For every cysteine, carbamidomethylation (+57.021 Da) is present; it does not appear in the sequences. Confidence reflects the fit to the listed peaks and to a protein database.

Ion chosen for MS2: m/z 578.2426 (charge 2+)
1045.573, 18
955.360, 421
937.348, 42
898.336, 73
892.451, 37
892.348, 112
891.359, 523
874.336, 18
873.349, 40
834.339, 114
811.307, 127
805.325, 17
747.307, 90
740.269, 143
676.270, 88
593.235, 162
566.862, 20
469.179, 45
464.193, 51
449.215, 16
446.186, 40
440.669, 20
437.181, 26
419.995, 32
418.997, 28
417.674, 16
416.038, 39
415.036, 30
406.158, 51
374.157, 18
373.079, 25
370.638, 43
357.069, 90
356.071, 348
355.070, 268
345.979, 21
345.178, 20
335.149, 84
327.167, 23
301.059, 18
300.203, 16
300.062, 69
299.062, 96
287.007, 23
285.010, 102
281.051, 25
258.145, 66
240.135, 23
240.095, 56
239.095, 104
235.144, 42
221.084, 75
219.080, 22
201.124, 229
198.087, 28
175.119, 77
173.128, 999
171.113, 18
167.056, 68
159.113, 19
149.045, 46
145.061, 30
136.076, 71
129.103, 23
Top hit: SLGSAM[+15.9949]EECR
Assignment confidence: 99%
Mods: oxidation on M6
Calculated mass: 1154.4696 Da
Backbone bonds with an ion: 8 of 9
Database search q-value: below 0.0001
Protein: Dipeptidyl peptidase 3 (EHI_110750, C4LUC2)
Position in protein: 460-469
Protein's organism: Entamoeba histolytica
Order not shown by the fragments: S1-L2
Assignments:
145.061,internal GS
171.113,internal LG
173.128,a2
175.119,y1
201.124,b2
219.080,internal AM[+15.9949]
240.135,b3-H2O
258.145,b3
327.167,b4-H2O
335.149,y2
345.178,b4
370.638,y5 2+
374.157,y6-CH4SO 2+
406.158,y6 2+
440.669,y7-H2O 2+
446.186,y3-H2O
464.193,y3
469.179,y8-H2O 2+
593.235,y4
676.270,y5-CH4SO
740.269,y5
747.307,y6-CH4SO
811.307,y6
834.339,y7-CH4SO
891.359,y8-CH4SO
898.336,y7
937.348,y8-H2O
955.360,y8

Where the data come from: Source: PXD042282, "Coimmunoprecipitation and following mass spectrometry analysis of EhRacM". Sample source (organism): Entamoeba histolytica HM-1:IMSS. Sample conditions: strain: HM-1:IMSS; material: trophozoites; genotype: empty vector (pEhEx-HA mock); treatment: DSP crosslinking; medium: BIS medium; extract: anti-HA co-immunoprecipitation eluate. The proteins underwent trypsin digestion. Acquired on Orbitrap Fusion Lumos.